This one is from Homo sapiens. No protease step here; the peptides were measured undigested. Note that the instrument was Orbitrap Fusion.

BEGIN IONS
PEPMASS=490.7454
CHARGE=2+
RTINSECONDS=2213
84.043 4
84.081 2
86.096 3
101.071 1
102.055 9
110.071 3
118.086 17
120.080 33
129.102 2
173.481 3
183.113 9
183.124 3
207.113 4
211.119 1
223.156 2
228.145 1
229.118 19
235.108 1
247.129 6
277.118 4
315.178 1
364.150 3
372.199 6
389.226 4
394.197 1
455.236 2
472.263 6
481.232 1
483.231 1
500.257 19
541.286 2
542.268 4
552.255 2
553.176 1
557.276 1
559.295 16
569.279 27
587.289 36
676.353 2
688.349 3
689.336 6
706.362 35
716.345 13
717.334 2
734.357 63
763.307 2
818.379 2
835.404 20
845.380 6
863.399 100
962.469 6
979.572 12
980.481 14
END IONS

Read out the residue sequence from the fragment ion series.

The precursor is at m/z 490.7454, its charge is 2+, and its neutral mass is 979.476 Da.

y series from the C-terminal end, starting value H2O + H+ (19.018):
y1 118.086: +99.068 = V
y2 247.129: +129.043 = E
y3 394.197: +147.068 = F
y4 481.232: +87.035 = S
Gap from the last y ion to MH+: 499.25 = a stretch that the mass alone does not identify

b-ion ladder, read starting at the N-terminus, from a single proton (1.007):
b2 228.145: +227.138 = a gap that may be A + R, or L/I + N, or Q + V (this step gives no order)
b3 315.178: +87.033 = S
b4 372.199: +57.021 = G
b5 500.257: +128.058 = Q
b6 587.289: +87.032 = S
b7 734.357: +147.068 = F
b8 863.399: +129.042 = E
The gap from the last b ion to the whole peptide (MH+, less water) is 99.07, which corresponds to V

Combined: <gap 227.138>SGQSFEV. These steps give only the mass of each gap.

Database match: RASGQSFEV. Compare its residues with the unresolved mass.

Gap 227.138 -> RA (227.138)
Calculated mass 979.472 Da; observed 979.476 Da.

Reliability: 0.99
Assigned peaks: 863.399 = b8+, 734.357 = b7+, 587.289 = b6+, 706.362 = a7+, 120.080 = imm(F), 569.279 = b6-H2O+, 835.404 = a8+, 500.257 = b5+, 229.118 = y2-H2O+, 118.086 = y1+, 559.295 = a6+, 980.481 = parent+, 716.345 = b7-H2O+, 102.055 = imm(E), 372.199 = b4+, 247.129 = y2+, 472.263 = a5+, 277.118 = int. FE, 207.113 = int. SF-CO, 364.150 = int. SFE, 717.334 = b7-NH3+, 481.232 = y4+, 211.119 = b2-NH3+, 101.071 = imm(Q), 483.231 = b5-NH3+, 235.108 = int. SF, 315.178 = b3+, 394.197 = y3+, 228.145 = b2+